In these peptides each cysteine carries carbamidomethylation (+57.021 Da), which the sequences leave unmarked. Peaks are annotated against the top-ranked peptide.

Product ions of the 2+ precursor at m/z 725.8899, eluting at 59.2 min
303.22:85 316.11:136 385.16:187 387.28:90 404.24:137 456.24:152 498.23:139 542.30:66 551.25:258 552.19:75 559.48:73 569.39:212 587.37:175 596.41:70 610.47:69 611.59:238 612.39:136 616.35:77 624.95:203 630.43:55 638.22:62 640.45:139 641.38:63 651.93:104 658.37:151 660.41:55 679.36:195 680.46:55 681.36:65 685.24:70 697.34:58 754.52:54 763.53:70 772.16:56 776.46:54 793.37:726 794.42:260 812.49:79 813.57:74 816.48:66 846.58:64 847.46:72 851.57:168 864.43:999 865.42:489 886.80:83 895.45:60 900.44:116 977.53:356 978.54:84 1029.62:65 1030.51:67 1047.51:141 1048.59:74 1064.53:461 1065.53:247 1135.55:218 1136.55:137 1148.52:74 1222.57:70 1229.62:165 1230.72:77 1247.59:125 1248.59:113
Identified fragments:
| m/z | ion |
|---|---|
| 864.43 | y8 |
| 793.37 | y7 |
| 865.42 | y8 iso1 |
| 1064.53 | y10 |
| 977.53 | y9 |
| 794.42 | y7 iso1 |
| 551.25 | y5 |
| 1065.53 | y10 iso1 |
| 1135.55 | y11 |
| 569.39 | b6-H2O |
| 624.95 | y12++ |
| 679.36 | y6 |
| 587.37 | b6 |
| 1229.62 | b12-H2O |
| 456.24 | b5-H2O |
| 658.37 | b7 |
| 1047.51 | b10 |
| 1136.55 | y11 iso1 |
| 404.24 | y4 |
| 316.11 | b3 |
| 1247.59 | b12 |
| 900.44 | b9 |
| 387.28 | b4 |
| 303.22 | y3 |
| 978.54 | y9 iso1 |
| 552.19 | y5 iso1 |
| 1048.59 | b10 iso1 |
| 1148.52 | b11 |
| 847.46 | y8-NH3 |
| 1030.51 | b10-NH3 |
| 1029.62 | b10-H2O |
| 660.41 | y13++ |
| 680.46 | y6 iso1 |
| 630.43 | a7 |
| 754.52 | b8-H2O |
| 776.46 | y7-NH3 |
Assignment: MALASLANQFTVGK
Confidence in the match: 99%
Competing matches: n/a
Modifications: none; Elemental formula: C64H107N17O19S; Theoretical neutral mass: 1449.7650 Da; Matched intensity: 73%; Bond coverage: 12 of 13; Protein match: Phosphotransferase (TCDM_04644, V5BQ43); Location: 29-42; Taxon: Trypanosoma cruzi; Observed mass: 1449.765 Da; Order not shown by the fragments: G13-K14

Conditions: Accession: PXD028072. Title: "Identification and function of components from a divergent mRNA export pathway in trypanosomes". The biological source of the sample is Trypanosoma cruzi Dm28c. Conditions of this sample: strain: Dm28c; genotype: wild type. Proteins were digested with trypsin. Mass spectrometer: LTQ Orbitrap XL ETD. Fragments were measured at unit resolution, so match them within 0.5 m/z.